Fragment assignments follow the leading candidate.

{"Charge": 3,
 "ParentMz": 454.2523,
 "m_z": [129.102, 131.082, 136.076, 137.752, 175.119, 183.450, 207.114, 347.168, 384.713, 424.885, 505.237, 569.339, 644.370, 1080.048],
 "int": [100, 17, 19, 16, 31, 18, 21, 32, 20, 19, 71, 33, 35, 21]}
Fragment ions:
  175.119 y1
  347.168 y3
  505.237 y5
  644.370 b6
Best candidate: ATTKEILVSAGDR
Estimated confidence: 90%
Other contenders: -
Molecular formula: C57H101N17O21 | Calculated mass: 1359.7358 Da | Error: -0.5 ppm | Explained intensity: 37% | Bond coverage: 4 of 12 | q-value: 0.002 | Protein match: Uncharacterized protein (SAMN05444388_11568, A0A1M5V0J2) | Taxon: Flavobacterium johnsoniae

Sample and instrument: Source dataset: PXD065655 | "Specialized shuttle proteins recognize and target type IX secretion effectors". The sample is from Flavobacterium johnsoniae. Protease for the digest: trypsin. The peptides were measured on Q Exactive Plus. Charge deconvolution was applied to those fragments whose charge was readable.